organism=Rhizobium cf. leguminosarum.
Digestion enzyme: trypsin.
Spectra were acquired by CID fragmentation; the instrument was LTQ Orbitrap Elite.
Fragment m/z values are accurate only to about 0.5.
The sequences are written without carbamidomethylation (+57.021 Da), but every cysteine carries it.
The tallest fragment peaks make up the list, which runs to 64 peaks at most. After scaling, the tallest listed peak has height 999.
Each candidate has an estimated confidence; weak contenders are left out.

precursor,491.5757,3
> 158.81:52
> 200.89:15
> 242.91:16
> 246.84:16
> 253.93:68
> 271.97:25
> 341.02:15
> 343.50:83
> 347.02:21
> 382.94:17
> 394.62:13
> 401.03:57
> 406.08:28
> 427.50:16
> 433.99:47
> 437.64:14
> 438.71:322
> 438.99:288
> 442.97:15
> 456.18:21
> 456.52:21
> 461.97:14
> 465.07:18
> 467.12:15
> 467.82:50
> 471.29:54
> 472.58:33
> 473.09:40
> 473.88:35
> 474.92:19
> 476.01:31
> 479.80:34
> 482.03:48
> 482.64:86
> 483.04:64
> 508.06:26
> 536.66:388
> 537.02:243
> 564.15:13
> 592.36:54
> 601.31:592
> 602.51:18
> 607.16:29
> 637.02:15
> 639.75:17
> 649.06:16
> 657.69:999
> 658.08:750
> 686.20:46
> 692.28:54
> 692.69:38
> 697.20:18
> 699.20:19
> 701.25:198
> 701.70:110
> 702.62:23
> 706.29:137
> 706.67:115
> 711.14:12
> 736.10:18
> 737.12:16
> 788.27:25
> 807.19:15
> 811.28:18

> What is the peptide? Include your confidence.
ASLEGAHAEGANFAK [99%]

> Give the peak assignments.
433.99 = b9 2+, 438.99 = y13 3+, 536.66 = y11 2+, 601.31 = y12 2+, 657.69 = y13 2+, 701.25 = y14 2+

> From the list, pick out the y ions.
y11, y12, y13 and y14.

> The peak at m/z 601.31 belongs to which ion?
It is y12 2+ at m/z 601.31: the last 12 residues (EGAHAEGANFAK), charge 2+.

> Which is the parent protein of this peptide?
Pentapeptide repeat-containing protein (A4U53_12810, A0A179BYF5, Rhizobium leguminosarum), residues 86 to 100; number of other genes with the same peptide: 18.